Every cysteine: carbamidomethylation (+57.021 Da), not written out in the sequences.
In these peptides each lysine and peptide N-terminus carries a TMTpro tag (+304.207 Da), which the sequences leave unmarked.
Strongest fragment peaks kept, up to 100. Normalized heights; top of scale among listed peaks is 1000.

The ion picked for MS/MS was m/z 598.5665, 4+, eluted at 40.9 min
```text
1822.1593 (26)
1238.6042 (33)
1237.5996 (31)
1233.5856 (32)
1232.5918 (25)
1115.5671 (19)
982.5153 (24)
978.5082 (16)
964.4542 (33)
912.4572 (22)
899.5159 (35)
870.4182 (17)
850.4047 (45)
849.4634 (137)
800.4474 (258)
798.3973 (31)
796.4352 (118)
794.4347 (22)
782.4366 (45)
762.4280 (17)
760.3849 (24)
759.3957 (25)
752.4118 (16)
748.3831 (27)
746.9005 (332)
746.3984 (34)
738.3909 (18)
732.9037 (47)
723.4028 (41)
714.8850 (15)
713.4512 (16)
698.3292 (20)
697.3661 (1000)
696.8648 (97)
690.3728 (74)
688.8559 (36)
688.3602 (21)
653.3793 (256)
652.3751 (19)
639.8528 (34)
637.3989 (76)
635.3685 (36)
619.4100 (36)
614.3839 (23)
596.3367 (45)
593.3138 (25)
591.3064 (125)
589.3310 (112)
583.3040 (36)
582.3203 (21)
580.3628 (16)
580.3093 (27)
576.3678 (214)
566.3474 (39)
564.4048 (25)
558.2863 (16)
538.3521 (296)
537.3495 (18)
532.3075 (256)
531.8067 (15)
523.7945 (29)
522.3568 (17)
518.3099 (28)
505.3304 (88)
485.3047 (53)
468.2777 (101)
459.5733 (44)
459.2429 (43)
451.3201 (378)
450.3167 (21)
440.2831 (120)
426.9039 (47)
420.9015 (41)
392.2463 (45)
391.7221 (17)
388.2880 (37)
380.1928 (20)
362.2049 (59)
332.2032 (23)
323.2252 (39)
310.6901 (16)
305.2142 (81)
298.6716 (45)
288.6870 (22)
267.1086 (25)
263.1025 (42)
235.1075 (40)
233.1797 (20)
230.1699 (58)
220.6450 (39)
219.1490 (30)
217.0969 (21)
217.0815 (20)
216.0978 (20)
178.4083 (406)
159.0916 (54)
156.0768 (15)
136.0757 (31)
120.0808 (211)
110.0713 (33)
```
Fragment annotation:
* 451.3201 = y1+ +K
* 566.3474 = y2+ +D
* 752.4118 = y4+ +GE
* 849.4634 = y5+ +P
* 978.5082 = y6+ +E
* 1115.5671 = y7+ +H
* 558.2863 = y7++
* 714.8850 = y10++ +SIL
* 591.3064 = b3+ +NGD
* 690.3728 = b4+ +V
* 850.4047 = b5+ +C
* 762.4280 = y11-H2O++
* 110.0713 = imm H
* 305.2142 = intact tag
Likeliest peptide: NGDVCISILHEPGEDK
Chance of being right: 90%
Other contenders: nothing close
Modifications: only the fixed ones; Calculated mass: 2390.2397 Da; Mass error: -1.2 ppm; Backbone bonds with an ion: 10 of 15; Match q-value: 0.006; Protein match: Ubiquitin-conjugating enzyme E2 G1 (UBE2G1, P62253); Measured neutral mass: 2390.237 Da; Order not fixed by the main ion series: N1-D3, S7-L9, G13-E14

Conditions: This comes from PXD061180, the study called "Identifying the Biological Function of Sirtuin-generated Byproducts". The sample analysed here came from Homo sapiens. The sample: strain: HCT116; material: cell lysate; extract: soluble fraction after 48-58 °C heat gradient; multiplexed treatments: water control, O-acetyl-ADP-ribose, ADP-ribose, nicotinamide, NAD, AMP (1 mM each). Digestion protease: trypsin. Mass spectrometer Orbitrap Fusion Lumos, fragmentation HCD.